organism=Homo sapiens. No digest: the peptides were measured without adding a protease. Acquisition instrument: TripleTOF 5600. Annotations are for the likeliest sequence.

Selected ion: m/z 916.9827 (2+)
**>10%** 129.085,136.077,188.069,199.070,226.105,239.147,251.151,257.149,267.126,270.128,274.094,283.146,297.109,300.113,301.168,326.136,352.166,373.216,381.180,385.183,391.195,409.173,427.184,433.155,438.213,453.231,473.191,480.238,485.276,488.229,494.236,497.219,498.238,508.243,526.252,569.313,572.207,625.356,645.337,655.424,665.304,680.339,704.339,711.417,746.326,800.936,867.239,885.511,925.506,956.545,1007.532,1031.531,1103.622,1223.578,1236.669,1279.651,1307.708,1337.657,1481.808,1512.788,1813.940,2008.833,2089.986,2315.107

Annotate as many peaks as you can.
y(2) +FW = 352.166, y(8) = 1007.532, y(10) +TK = 1236.669, y(11) +A = 1307.708, b(3) +[Gln->pyro-Glu]-QVD = 326.136, b(4) +T = 427.184, b(5) +V = 526.252, b(9) = 925.506, b(14) = 1481.808, b(4)-H2O = 409.173, b(5)-H2O = 508.243, b(7)-H2O = 680.339, TVAT internal = 373.216

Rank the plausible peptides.
[Gln->pyro-Glu]-QVDTVATKVKDALEFW
Confidence: 99%

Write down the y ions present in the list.
y2, y8, y10 and y11.